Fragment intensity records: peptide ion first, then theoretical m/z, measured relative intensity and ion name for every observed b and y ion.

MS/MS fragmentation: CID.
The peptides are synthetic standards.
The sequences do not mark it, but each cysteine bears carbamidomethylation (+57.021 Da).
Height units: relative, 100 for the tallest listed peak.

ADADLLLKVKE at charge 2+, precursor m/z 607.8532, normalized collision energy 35
187.071(5.0) b2;
258.108(6.0) b3;
276.155(22.0) y2;
365.247(1.0) y6(2+);
373.135(18.0) b4;
375.224(23.0) y3;
421.789(15.0) y7(2+);
470.279(9.0) b9(2+);
479.303(11.0) y8(2+);
486.219(29.0) b5;
503.319(54.0) y4;
514.821(100.0) y9(2+);
534.327(14.0) b10(2+);
572.335(32.0) y10(2+);
599.304(49.0) b6;
616.403(46.0) y5;
712.388(38.0) b7;
729.487(64.0) y6;
840.483(16.0) b8;
842.571(31.0) y7;
939.551(98.0) b9;
957.598(12.0) y8;
1028.635(6.0) y9;
1067.646(9.0) b10

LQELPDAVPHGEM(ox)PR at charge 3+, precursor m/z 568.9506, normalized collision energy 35
242.150(12.0) b2;
371.193(8.0) b3;
420.195(6.0) y7(2+);
469.729(2.0) y8(2+);
484.277(10.0) b4;
505.248(5.0) y9(2+);
548.250(1.0) y4;
550.790(5.0) b10(2+);
562.761(1.0) y10(2+);
579.301(1.0) b11(2+);
611.288(34.0) y11(2+);
667.830(21.0) y12(2+);
696.356(2.0) b6;
732.351(100.0) y13(2+);
796.380(1.0) y14(2+);
839.383(8.0) y7;
866.462(1.0) b8

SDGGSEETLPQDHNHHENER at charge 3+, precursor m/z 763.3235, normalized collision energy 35
260.088(1.0) b3;
317.109(2.0) b4;
342.657(2.0) y5(2+);
404.141(1.0) b5;
411.186(1.0) y6(2+);
418.204(3.0) y3;
468.208(2.0) y7(2+);
533.184(2.0) b6;
536.737(10.0) y8(2+);
547.247(3.0) y4;
594.250(5.0) y9(2+);
658.280(7.0) y10(2+);
662.226(3.0) b7;
677.281(5.0) b13(2+);
684.306(13.0) y5;
706.806(100.0) y11(2+);
734.303(3.0) b14(2+);
813.872(44.0) y13(2+);
821.365(3.0) y6;
876.358(6.0) b9;
878.393(28.0) y14(2+);
935.408(4.0) y7;
942.915(21.0) y15(2+);
986.431(6.0) y16(2+);
992.904(1.0) b18(2+);
1014.941(7.0) y17(2+);
1043.452(13.0) y18(2+);
1057.426(3.0) b19(2+);
1072.467(5.0) y8;
1187.494(1.0) y9;
1216.496(2.0) b12

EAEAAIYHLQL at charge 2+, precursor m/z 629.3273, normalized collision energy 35
201.087(3.0) b2;
260.160(3.0) y2;
330.130(2.0) b3;
373.245(4.0) y3;
401.167(4.0) b4;
429.248(3.0) y7(2+);
443.209(2.0) b8(2+);
472.204(6.0) b5;
499.751(6.0) b9(2+);
510.303(9.0) y4;
529.287(3.0) y9(2+);
563.780(100.0) b10(2+);
564.806(29.0) y10(2+);
585.288(43.0) b6;
673.367(28.0) y5;
748.351(6.0) b7;
786.451(15.0) y6;
857.488(12.0) y7;
885.410(11.0) b8;
928.525(6.0) y8;
998.494(6.0) b9;
1057.568(3.0) y9;
1126.553(4.0) b10;
1128.605(3.0) y10

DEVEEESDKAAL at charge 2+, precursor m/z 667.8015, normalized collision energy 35
203.139(4.0) y2;
245.077(3.0) b2;
274.176(2.0) y3;
344.145(3.0) b3;
402.271(1.0) y4;
473.188(4.0) b4;
517.298(4.0) y5;
531.217(9.0) b9(2+);
545.767(6.0) y10(2+);
566.736(57.0) b10(2+);
602.230(100.0) b5;
604.330(8.0) y6;
610.288(3.0) y11(2+);
731.273(6.0) b6;
733.373(5.0) y7;
818.305(2.0) b7;
862.415(6.0) y8;
933.332(4.0) b8;
991.458(7.0) y9;
1061.427(9.0) b9;
1090.526(3.0) y10;
1132.464(35.0) b10;
1203.501(25.0) b11

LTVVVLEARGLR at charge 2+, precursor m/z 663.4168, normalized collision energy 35
215.139(8.9) b2;
288.203(5.4) y2;
314.207(17.9) b3;
345.224(37.5) y3;
351.206(3.6) y6(2+);
407.748(8.9) y7(2+);
413.276(32.2) b4;
457.283(16.1) y8(2+);
491.308(1.8) b9(2+);
501.326(7.1) y4;
506.817(32.2) y9(2+);
512.344(30.3) b5;
519.819(3.6) b10(2+);
556.351(62.5) y10(2+);
572.363(100.0) y5;
576.361(5.4) b11(2+);
606.875(26.8) y11(2+);
625.428(19.6) b6;
701.405(19.6) y6;
754.471(30.3) b7;
814.489(42.8) y7;
825.508(3.6) b8;
913.558(33.9) y8;
981.609(32.2) b9;
1012.626(14.3) y9;
1038.631(10.7) b10;
1111.695(5.4) y10;
1151.715(76.8) b11

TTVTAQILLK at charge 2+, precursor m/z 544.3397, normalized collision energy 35
260.197(33.3) y2;
685.461(33.3) y6;
786.508(100.0) y7;
885.577(100.0) y8

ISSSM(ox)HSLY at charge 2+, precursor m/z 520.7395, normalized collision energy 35
182.081(48.0) y1;
201.123(29.0) b2;
288.155(3.0) b3;
295.165(10.0) y2;
330.145(1.0) b6(2+);
373.661(6.0) b7(2+);
375.187(2.0) b4;
382.197(2.0) y3;
420.681(16.0) y7(2+);
430.203(48.0) b8(2+);
464.197(14.0) y8(2+);
659.282(19.0) b6;
666.292(6.0) y5;
746.314(25.0) b7;
753.324(15.0) y6;
840.356(100.0) y7;
859.398(94.0) b8;
927.388(42.0) y8

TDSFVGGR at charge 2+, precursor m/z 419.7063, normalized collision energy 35
175.119(2.0) y1;
217.082(48.0) b2;
232.140(3.0) y2;
289.162(60.0) y3;
304.114(10.0) b3;
311.669(3.0) y6(2+);
388.230(59.0) y4;
451.182(7.0) b4;
535.299(23.0) y5;
550.251(20.0) b5;
607.272(1.0) b6;
622.331(100.0) y6;
737.358(2.0) y7

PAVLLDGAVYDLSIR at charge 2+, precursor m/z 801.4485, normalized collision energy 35
268.166(16.0) b3;
288.203(6.0) y2;
375.235(14.0) y3;
381.250(22.0) b4;
433.243(1.0) y7(2+);
468.761(2.0) y8(2+);
488.319(25.0) y4;
494.334(24.0) b5;
497.272(3.0) y9(2+);
554.785(2.0) y10(2+);
603.346(25.0) y5;
609.361(42.0) b6;
611.327(4.0) y11(2+);
666.382(16.0) b7;
717.404(10.0) y13(2+);
737.419(31.0) b8;
752.922(9.0) y14(2+);
766.409(79.0) y6;
836.488(34.0) b9;
865.478(53.0) y7;
936.515(20.0) y8;
993.536(77.0) y9;
999.551(18.0) b10;
1108.563(100.0) y10;
1114.578(16.0) b11;
1221.647(47.0) y11;
1227.662(12.0) b12;
1314.694(6.0) b13;
1334.731(26.0) y12;
1427.778(4.0) b14;
1433.800(7.0) y13

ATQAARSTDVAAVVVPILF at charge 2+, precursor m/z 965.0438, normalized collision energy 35
489.307(79.0) y4;
536.773(1.0) b11(2+);
572.291(6.0) b12(2+);
588.376(75.0) y5;
599.326(1.0) b6;
621.826(8.0) b13(2+);
671.360(35.0) b14(2+);
686.358(2.0) b7;
687.444(27.0) y6;
720.894(18.0) b15(2+);
743.935(1.0) y14(2+);
769.420(4.0) b16(2+);
786.512(12.0) y7;
787.406(7.0) b8;
814.972(2.0) y16(2+);
825.962(12.0) b17(2+);
857.549(7.0) y8;
882.504(32.0) b18(2+);
902.433(4.0) b9;
928.587(14.0) y9;
929.525(7.0) y18(2+);
1001.501(13.0) b10;
1072.538(7.0) b11;
1143.575(16.0) b12;
1242.644(70.0) b13;
1243.730(56.0) y12;
1341.712(100.0) b14;
1440.781(87.0) b15